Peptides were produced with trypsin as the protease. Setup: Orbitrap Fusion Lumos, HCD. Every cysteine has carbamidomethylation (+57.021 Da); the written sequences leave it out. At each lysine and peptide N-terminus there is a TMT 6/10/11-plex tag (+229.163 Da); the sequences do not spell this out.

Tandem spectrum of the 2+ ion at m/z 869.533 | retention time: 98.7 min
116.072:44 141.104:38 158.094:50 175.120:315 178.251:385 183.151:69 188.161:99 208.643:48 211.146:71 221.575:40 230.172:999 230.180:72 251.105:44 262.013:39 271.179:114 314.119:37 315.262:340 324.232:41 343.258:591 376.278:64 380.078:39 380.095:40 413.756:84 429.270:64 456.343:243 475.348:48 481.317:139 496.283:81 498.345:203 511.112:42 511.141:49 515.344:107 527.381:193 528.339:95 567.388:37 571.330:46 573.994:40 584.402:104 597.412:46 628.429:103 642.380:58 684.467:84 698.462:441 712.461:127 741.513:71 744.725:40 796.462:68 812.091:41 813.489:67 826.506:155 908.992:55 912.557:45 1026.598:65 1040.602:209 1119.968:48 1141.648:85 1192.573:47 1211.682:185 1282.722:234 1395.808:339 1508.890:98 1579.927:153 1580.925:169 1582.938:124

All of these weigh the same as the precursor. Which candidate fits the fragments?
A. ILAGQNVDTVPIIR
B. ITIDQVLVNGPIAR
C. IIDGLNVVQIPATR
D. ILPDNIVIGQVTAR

A, i.e. ILAGQNVDTVPIIR. Matched fragment ions of the b and y series: 18 for A, 3 for B, 5 for C and 5 for D.

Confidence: 99%
Ion assignments: 158.09 y1-NH3; 175.12 y1; 183.15 internal PI-CO; 211.15 internal PI; 230.17 tag ion; 271.18 y2-NH3; 315.26 a1; 324.23 internal PII; 343.26 b1; 456.34 b2; 481.32 y4-NH3; 498.35 y4; 527.38 b3; 584.40 b4; 597.41 y5; 684.47 a5; 698.46 y6; 712.46 b5; 796.46 y7-NH3; 813.49 y7; 826.51 b6; 912.56 y8; 1026.60 y9; 1040.60 b8; 1141.65 b9; 1211.68 y11; 1282.72 y12; 1395.81 y13